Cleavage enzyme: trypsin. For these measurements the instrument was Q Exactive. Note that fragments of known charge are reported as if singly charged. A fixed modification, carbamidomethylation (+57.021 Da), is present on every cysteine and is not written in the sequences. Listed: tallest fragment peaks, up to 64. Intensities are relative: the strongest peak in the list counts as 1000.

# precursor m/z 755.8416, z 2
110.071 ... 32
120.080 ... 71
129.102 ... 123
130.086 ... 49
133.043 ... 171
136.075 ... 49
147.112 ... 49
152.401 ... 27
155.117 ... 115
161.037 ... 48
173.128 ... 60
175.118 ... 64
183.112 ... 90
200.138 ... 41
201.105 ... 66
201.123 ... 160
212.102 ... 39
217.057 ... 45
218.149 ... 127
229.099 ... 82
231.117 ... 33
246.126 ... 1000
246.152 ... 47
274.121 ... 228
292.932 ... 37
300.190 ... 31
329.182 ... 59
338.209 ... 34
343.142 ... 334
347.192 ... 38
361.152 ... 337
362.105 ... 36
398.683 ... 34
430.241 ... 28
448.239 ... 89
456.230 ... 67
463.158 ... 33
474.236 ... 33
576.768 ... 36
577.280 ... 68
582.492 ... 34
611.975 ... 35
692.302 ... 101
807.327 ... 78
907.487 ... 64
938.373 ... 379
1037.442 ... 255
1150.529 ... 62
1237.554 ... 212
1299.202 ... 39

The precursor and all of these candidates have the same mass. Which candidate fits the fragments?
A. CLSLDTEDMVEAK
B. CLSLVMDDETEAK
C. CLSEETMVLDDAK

B, namely CLSLVMDDETEAK. How many b and y ions match? 9 for A, 14 for B and 6 for C.

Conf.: high, 99%
Fragment matches: 147.112 y1, 218.149 y2, 347.192 y3, 448.239 y4, 577.280 y5, 692.302 y6, 807.327 y7, 938.373 y8, 1037.442 y9, 1150.529 y10, 1237.554 y11, 274.121 b2, 361.152 b3, 474.236 b4, 129.102 y1-H2O, 130.086 y1-NH3, 200.138 y2-H2O, 201.123 y2-NH3, 329.182 y3-H2O, 343.142 b3-H2O, 456.230 b4-H2O, 133.043 a1, 246.126 a2, 231.117 internal VM, 300.190 internal SLV